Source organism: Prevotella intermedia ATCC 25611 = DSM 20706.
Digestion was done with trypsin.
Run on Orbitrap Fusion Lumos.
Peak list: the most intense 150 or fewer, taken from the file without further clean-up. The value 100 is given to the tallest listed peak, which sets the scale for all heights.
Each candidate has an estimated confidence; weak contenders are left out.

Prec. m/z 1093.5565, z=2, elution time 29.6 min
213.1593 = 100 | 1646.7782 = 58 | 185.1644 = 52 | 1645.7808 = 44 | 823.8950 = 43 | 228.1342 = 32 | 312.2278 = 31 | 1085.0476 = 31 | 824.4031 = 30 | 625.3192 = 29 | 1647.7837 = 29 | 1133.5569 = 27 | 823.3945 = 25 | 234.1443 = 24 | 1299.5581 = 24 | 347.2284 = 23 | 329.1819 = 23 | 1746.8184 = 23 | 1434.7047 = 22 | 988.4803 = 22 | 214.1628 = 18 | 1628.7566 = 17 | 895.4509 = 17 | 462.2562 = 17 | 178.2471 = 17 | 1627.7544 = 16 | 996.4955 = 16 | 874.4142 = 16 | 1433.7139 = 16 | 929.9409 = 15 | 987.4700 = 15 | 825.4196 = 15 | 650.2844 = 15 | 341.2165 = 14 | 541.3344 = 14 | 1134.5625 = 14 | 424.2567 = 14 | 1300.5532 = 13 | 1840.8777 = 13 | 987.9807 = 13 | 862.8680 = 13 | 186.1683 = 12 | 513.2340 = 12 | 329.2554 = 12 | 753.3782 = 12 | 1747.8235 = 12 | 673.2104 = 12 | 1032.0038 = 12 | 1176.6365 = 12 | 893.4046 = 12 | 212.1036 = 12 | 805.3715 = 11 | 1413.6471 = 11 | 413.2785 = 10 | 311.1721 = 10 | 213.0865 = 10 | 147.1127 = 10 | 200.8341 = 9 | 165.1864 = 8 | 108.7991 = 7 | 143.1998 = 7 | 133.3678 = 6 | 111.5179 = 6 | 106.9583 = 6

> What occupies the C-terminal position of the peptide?
The residue is lysine (K).

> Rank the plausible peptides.
VLVQTPDGKDHTAAQYDLSK (prob. 0.99)

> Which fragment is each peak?
147.11 (y1) | 234.14 (y2) | 347.23 (y3) | 462.26 (y4) | 625.32 (y5) | 753.38 (y6) | 895.45 (y8) | 996.50 (y9) | 1133.56 (y10) | 1645.78 (y15) | 823.39 (y15++) | 1746.82 (y16) | 213.16 (b2) | 312.23 (b3) | 541.33 (b5) | 185.16 (a2) | 1085.05 (prec-NH3++) | 213.09 (PD internal) | 228.13 (VQ internal) | 311.17 (VQT-H2O internal) | 329.18 (VQT internal) | 341.22 (LVQ internal) | 650.28 (PDGKDH internal) | 186.17 (a2 13C) | 214.16 (b2 13C) | 823.90 (y15++ 13C) | 824.40 (y15++ 13C2) | 1134.56 (y10 13C) | 1646.78 (y15 13C) | 1647.78 (y15 13C2) | 1747.82 (y16 13C)

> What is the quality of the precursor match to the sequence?
With a calculated m/z of 1093.5580, the error comes to -1.4 ppm.